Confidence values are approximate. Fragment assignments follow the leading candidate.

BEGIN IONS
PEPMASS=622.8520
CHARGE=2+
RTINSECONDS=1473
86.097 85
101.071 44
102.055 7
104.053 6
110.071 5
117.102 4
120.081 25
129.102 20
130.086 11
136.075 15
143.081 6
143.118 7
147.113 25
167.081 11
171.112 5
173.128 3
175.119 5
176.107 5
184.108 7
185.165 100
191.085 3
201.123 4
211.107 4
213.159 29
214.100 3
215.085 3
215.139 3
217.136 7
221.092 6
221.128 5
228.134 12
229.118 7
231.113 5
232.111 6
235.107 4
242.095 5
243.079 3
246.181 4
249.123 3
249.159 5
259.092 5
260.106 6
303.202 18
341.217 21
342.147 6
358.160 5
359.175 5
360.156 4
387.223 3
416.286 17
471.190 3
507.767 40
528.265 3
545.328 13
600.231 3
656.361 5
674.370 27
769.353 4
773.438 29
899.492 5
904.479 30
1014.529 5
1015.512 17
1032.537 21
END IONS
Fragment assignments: y1 +K at 147.113, y2 +V at 246.181, y3 +G at 303.202, y4 +L at 416.286, y5 +E at 545.328, y6 +E at 674.370, y7 +V at 773.438, y7²⁺ at 387.223, y8 +M at 904.479, y9 +Q at 1032.537, b2 +LV at 213.159, b3 +Q at 341.217, y1-H2O at 129.102, y1-NH3 at 130.086, y6-H2O at 656.361, y9-H2O at 1014.529, y9-NH3 at 1015.512, y9-H2O²⁺ at 507.767, a2 at 185.165, internal LG-CO at 143.118, internal LG at 171.112, internal VE-CO at 201.123, internal VE-H2O at 211.107, internal VQ at 228.134, internal VE at 229.118, internal QM-CO at 232.111, internal EE at 259.092, internal QM at 260.106, internal MVE-H2O at 342.147, internal VEE at 358.160, internal VQM at 359.175, internal MVE at 360.156, imm. L/I at 86.097, imm. Q at 101.071, imm. E at 102.055, imm. M at 104.053
Peptide: LVQMVEELGVK, probability 99%
Formula: C55H97N13O17S
Calculated monoisotopic mass: 1243.6846 Da
Error: +3.9 ppm
Backbone bonds with an ion: 9 of 10
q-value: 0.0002
From protein: Glycosyl transferase group 1 (Cthe_3114, A3DK30)
Species: Acetivibrio thermocellus
Observed mass: 1243.689 Da

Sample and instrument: Sample conditions: organism: SEM1b microbial consortium (Ruminiclostridium thermocellum, Coprothermobacter proteolyticus, Methanothermobacter thermautotrophicus and others); material: cells from culture; medium: spruce cellulose medium; time: 18 h. The protein sample was treated with trypsin for digestion. Instrument = Q Exactive; fragmentation = HCD.